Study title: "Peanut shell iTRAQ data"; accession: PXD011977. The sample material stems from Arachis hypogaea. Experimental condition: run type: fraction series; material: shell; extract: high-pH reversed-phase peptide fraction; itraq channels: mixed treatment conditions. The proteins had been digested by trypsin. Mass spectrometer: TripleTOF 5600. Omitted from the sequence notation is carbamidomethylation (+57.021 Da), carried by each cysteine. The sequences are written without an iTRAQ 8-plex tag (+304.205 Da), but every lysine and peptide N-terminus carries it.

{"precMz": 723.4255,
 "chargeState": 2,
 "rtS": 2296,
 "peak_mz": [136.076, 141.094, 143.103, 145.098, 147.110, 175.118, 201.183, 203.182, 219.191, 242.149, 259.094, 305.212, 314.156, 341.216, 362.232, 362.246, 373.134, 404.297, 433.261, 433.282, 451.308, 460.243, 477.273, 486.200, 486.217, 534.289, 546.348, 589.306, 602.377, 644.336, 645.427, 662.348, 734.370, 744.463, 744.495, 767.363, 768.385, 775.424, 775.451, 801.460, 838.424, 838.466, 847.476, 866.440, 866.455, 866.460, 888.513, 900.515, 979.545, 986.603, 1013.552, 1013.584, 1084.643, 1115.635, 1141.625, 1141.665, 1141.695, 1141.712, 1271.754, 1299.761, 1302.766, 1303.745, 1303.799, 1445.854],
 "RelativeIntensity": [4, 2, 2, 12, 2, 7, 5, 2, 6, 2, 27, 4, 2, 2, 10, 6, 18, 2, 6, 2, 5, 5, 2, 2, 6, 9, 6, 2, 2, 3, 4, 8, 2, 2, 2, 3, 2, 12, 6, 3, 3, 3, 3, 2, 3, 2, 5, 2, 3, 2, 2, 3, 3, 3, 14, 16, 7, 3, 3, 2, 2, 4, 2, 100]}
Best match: GALVVLEGLDR
Confidence in the match: 90%
PTMs: only the fixed ones; Molecular formula: C57[13C]7H112N17[15N]O19; Precursor mass error: -13.3 ppm; Precursor neutral mass: 1444.836 Da; Residues the ladder does not order: L6-E7, G8-D10
Interpreted peaks: 175.12 is y1, 460.24 is y4, 801.46 is y7, 900.52 is y8, 1013.58 is y9, 1084.64 is y10, 362.23 is b1, 546.35 is b3, 645.43 is b4, 744.50 is b5, 986.60 is b7, 1271.75 is b10, 1445.85 is prec, 305.21 is cleaved tag